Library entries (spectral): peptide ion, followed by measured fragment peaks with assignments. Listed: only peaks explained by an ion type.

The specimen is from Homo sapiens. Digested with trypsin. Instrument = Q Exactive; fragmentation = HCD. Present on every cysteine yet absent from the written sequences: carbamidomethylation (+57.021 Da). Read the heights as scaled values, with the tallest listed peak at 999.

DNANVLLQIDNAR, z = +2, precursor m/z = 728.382
101.07 54 (immonium Q)
158.09 36 (y(1)-NH3+)
175.12 115 (y(1)+)
186.09 88 (NA internal)
186.12 66 (NV-CO internal)
202.08 80 (a(2)+)
214.12 50 (NV internal)
230.08 404 (b(2)+)
242.15 64 (LQ internal)
246.16 60 (y(2)+)
283.10 61 (b(3)-H2O+)
284.09 37 (b(3)-NH3+)
285.16 66 (ANV internal)
301.11 166 (b(3)+)
360.20 227 (y(3)+)
398.13 123 (b(4)-NH3+)
415.16 174 (b(4)+)
475.22 126 (y(4)+)
486.23 47 (a(5)+)
497.20 88 (b(5)-NH3+)
514.23 205 (b(5)+)
588.31 180 (y(5)+)
699.34 59 (y(6)-NH3+)
716.37 390 (y(6)+)
829.45 675 (y(7)+)
925.51 78 (y(8)-NH3+)
942.54 999 (y(8)+)
1041.61 262 (y(9)+)
1155.65 169 (y(10)+)
P(correct): 0.99

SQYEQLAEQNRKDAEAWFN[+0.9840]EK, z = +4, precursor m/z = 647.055
101.07 247 (immonium Q)
102.06 192 (immonium E)
120.08 183 (immonium F)
129.10 251 (y(1)-H2O+)
130.09 185 (y(1)-NH3+)
136.08 631 (immonium Y)
147.11 213 (y(1)+)
159.09 178 (immonium W)
198.09 80 (b(2)-H2O+)
199.07 180 (b(2)-NH3+)
201.09 92 (AE internal)
214.15 83 (QL-CO internal)
216.10 999 (b(2)+)
240.10 146 (EQ-H2O internal)
242.15 68 (QL internal)
258.11 161 (EQ internal)
258.12 64 (AW internal)
258.14 461 (y(2)-H2O+)
265.12 354 (YE-CO internal)
276.16 436 (y(2)+)
293.11 245 (YE internal)
379.16 65 (b(3)+)
391.18 109 (y(3)+)
421.17 350 (QYE internal)
538.25 248 (y(4)+)
693.34 71 (y(17)+++)
697.84 59 (y(11)++)
724.33 172 (y(5)+)
754.86 128 (y(12)++)
790.70 106 (y(19)+++)
795.37 115 (y(6)+)
810.37 82 (y(13)-NH3++)
818.89 131 (y(13)++)
883.41 250 (y(14)++)
909.92 64 (y(15)-H2O++)
910.42 81 (y(15)-NH3++)
918.93 662 (y(15)++)
924.42 64 (y(7)+)
966.96 145 (y(16)-NH3++)
975.47 611 (y(16)++)
995.45 122 (y(8)+)
1030.49 98 (y(17)-H2O++)
1030.99 220 (y(17)-NH3++)
1039.50 261 (y(17)++)
1095.51 61 (y(18)-NH3++)
1104.03 115 (y(18)++)
1110.48 73 (y(9)+)
P(correct): 0.99

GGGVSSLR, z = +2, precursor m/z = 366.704
115.05 100 (b(2)+)
129.10 307 (GV-CO internal)
157.10 43 (GV internal)
158.09 20 (y(1)-NH3+)
172.07 119 (b(3)+)
175.12 141 (y(1)+)
201.12 21 (SL internal)
243.15 186 (a(4)+)
271.14 30 (b(4)+)
271.18 32 (y(2)-NH3+)
288.20 30 (y(2)+)
375.23 110 (y(3)+)
444.26 20 (y(4)-H2O+)
445.24 23 (y(4)-NH3+)
462.27 999 (y(4)+)
561.34 71 (y(5)+)
618.36 131 (y(6)+)
P(correct): 0.99

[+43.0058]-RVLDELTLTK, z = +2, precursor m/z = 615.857
101.11 55 (immonium K)
102.06 124 (immonium E)
129.10 952 (y(1)-H2O+)
130.09 418 (y(1)-NH3+)
147.11 709 (y(1)+)
187.14 70 (LT-CO internal)
197.13 64 (LT-H2O internal)
200.11 88 (b(1)+)
215.14 160 (LT internal)
227.07 68 (DE-H2O internal)
230.15 294 (y(2)-H2O+)
245.08 63 (DE internal)
248.16 999 (y(2)+)
282.16 72 (b(2)-NH3+)
361.25 232 (y(3)+)
412.27 56 (b(3)+)
426.73 215 (b(7)-H2O++)
435.74 213 (b(7)++)
462.29 150 (y(4)+)
510.27 169 (b(4)-NH3+)
527.29 362 (b(4)+)
542.81 81 (b(9)++)
575.38 68 (y(5)+)
606.85 149 (precursor-H2O++)
607.35 913 (precursor-NH3++)
639.31 158 (b(5)-NH3+)
656.34 556 (b(5)+)
704.42 158 (y(6)+)
741.43 54 (a(6)+)
752.40 114 (b(6)-NH3+)
769.42 490 (b(6)+)
819.45 87 (y(7)+)
842.47 111 (a(7)+)
852.46 550 (b(7)-H2O+)
853.45 309 (b(7)-NH3+)
870.47 806 (b(7)+)
932.53 48 (y(8)+)
955.56 314 (a(8)+)
965.54 62 (b(8)-H2O+)
966.53 253 (b(8)-NH3+)
983.55 434 (b(8)+)
1031.59 49 (y(9)+)
1056.60 76 (a(9)+)
1066.59 82 (b(9)-H2O+)
1067.58 120 (b(9)-NH3+)
1084.60 199 (b(9)+)
P(correct): 0.90